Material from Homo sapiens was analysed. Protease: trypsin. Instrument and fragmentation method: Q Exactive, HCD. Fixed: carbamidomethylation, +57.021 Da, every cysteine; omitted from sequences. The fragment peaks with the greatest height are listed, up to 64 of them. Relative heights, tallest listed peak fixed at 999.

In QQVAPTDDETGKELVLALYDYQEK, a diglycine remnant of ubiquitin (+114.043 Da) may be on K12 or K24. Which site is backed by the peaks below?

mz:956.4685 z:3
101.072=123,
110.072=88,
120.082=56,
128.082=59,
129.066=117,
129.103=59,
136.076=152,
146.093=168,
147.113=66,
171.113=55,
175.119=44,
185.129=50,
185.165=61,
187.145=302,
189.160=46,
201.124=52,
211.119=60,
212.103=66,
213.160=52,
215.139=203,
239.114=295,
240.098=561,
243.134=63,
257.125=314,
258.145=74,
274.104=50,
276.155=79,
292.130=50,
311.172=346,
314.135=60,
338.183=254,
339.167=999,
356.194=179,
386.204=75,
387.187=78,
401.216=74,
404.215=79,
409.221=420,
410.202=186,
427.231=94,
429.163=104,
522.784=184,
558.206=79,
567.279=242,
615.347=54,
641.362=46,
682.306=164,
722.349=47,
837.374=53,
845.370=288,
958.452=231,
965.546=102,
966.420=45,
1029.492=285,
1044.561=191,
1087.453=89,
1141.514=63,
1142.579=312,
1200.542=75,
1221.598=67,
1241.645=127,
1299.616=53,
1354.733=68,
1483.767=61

Site = K12; peptide = QQVAPTDDETGK[GG]ELVLALYDYQEK. ion(s): y6 at 845.370, y8 at 1029.492 and y9 at 1142.579 | fits: K12 | does not fit: K24.

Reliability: 99%
Peak assignments:
mz,ion
101.072,a1
129.103,y1-H2O
136.076,Y immonium
147.113,y1
171.113,internal-VA
185.129,internal-LA
185.165,internal-LV-CO
213.160,internal-LV
215.139,internal-EL-CO
239.114,b2-H2O
240.098,b2-NH3
243.134,internal-EL
257.125,b2
258.145,y2-H2O
276.155,y2
292.130,internal-YQ
314.135,internal-PTD
338.183,b3-H2O
339.167,b3-NH3
356.194,b3
386.204,y3-H2O
387.187,y3-NH3
401.216,internal-TGK[GG]
404.215,y3
409.221,b4-H2O
410.202,b4-NH3
427.231,b4
429.163,internal-PTDD
558.206,internal-PTDDE
567.279,y4
682.306,y5
722.349,b7-H2O
837.374,b8-H2O
845.370,y6
958.452,y7
966.420,b9-H2O
1029.492,y8
1142.579,y9
1241.645,y10
1354.733,y11
1483.767,y12